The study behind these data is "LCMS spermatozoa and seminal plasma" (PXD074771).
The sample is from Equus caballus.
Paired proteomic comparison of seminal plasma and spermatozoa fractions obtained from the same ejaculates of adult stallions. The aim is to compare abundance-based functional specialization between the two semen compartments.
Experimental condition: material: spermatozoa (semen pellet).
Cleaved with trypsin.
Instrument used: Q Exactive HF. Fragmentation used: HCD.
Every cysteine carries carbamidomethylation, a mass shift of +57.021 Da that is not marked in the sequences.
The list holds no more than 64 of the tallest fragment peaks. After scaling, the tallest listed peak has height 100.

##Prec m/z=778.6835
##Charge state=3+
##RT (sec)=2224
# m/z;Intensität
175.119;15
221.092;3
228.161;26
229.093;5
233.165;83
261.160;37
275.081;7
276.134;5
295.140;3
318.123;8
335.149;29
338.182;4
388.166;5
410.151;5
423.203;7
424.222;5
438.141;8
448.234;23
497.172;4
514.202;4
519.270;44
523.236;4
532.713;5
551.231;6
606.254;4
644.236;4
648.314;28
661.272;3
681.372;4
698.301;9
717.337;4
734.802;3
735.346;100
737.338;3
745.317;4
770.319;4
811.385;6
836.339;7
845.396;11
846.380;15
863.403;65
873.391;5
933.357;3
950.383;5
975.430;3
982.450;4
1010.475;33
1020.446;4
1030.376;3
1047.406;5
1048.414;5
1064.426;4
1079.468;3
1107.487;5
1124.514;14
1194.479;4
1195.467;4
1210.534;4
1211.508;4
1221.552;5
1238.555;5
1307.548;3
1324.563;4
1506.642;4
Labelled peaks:
175.119	y1+
221.092	internal YG
229.093	internal NN
233.165	a2+
261.160	b2+
275.081	internal GGC
276.134	internal FQ
318.123	y2-NH3+
335.149	y2+
388.166	internal GGCL
423.203	y7-H2O++
424.222	b3+
438.141	internal YGGC
448.234	y3+
519.270	y4+
648.314	y5+
698.301	b6+
717.337	y6-H2O+
735.346	y6+
811.385	b7+
845.396	y7-H2O+
846.380	y7-NH3+
863.403	y7+
982.450	b9+
1010.475	y8+
1079.468	b10-NH3+
1107.487	y9-NH3+
1124.514	y9+
1210.534	b11+
1238.555	y10+
1307.548	b12-NH3+
1324.563	b12+
1506.642	y13-NH3+
Candidate: FIYGGCLGNNNNFQSEAICR
Confidence: almost certain
Runners-up: none
PTMs: only the fixed ones
Elemental formula: C99H148N30O32S2
Theoretical neutral mass: 2333.0317 Da
Bond coverage: 15 of 19
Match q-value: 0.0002